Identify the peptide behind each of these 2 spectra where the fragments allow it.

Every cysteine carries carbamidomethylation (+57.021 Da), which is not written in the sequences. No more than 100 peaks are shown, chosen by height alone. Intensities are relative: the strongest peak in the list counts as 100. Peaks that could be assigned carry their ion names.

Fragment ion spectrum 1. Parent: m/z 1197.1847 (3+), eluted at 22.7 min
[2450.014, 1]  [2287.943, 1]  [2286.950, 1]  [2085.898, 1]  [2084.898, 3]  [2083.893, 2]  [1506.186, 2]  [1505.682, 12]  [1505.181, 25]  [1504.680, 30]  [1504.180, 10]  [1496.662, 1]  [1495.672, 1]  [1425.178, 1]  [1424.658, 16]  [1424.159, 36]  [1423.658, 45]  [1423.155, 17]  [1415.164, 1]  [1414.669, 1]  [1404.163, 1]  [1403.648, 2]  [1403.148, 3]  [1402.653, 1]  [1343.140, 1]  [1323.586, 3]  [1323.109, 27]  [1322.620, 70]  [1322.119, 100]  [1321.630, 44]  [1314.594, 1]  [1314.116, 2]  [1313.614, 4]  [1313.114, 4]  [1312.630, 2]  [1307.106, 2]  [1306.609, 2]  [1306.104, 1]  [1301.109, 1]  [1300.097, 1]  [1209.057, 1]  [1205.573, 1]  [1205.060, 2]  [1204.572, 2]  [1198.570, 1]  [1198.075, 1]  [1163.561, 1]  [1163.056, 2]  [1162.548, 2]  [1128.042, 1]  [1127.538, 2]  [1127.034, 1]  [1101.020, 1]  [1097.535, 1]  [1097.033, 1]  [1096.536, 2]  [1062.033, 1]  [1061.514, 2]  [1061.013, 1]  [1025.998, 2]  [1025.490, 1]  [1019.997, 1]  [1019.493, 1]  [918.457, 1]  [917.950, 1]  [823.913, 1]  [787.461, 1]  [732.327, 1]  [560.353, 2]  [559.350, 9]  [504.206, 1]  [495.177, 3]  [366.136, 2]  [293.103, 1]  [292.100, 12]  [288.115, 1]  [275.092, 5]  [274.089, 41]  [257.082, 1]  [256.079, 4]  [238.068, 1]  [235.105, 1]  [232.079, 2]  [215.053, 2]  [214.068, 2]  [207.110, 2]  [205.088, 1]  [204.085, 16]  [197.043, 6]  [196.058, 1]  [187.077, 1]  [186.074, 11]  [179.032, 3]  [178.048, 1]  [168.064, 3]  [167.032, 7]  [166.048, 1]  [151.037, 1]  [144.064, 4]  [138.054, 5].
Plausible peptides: no confident match

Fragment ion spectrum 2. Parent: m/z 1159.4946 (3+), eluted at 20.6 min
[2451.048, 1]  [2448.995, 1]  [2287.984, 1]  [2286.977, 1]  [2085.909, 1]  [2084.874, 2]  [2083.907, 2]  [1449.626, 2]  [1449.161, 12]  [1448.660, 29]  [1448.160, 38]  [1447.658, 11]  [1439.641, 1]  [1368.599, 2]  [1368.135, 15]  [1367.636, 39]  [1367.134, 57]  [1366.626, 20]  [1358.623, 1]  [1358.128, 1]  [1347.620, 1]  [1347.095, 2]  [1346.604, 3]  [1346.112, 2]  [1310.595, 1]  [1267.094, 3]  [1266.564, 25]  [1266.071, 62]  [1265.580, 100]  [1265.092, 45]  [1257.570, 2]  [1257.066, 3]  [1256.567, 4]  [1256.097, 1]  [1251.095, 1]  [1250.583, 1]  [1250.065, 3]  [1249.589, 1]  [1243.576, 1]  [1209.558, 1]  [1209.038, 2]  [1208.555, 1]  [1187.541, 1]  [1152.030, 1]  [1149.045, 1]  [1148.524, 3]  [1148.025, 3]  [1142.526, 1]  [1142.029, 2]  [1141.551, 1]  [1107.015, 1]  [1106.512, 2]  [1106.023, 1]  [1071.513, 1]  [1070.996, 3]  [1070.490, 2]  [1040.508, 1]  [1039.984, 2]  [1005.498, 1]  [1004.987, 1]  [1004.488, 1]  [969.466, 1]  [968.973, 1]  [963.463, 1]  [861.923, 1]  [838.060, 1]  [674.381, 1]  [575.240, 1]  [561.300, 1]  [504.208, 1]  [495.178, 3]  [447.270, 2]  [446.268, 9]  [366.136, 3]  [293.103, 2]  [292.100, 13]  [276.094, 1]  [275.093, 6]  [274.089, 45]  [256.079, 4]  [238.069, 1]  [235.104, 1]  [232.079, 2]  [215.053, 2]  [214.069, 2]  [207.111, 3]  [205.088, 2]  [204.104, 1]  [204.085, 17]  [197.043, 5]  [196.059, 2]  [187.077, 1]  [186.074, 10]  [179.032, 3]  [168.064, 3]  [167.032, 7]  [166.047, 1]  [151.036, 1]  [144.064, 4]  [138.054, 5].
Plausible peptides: not identified

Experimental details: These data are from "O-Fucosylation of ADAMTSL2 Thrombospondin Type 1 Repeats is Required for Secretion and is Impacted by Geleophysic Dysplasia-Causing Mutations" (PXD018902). The biological material was derived from Mus musculus. The study maps glycan modifications on the thrombospondin type 1 repeats of ADAMTSL2, including O-fucosylation, glucose-fucose elongation, C-mannosylation and N-glycosylation. Recombinant mouse ADAMTSL2 (wild type or the geleophysic dysplasia mutant S641L) was expressed in HEK293T cells, purified and digested with trypsin or chymotrypsin for glycopeptide mass spectrometry. Recorded for this sample: strain: HEK293T (expression host); material: purified recombinant ADAMTSL2-Myc-6xHis protein. Proteolytic enzyme: chymotrypsin. Fragmentation: HCD; instrument: Q Exactive.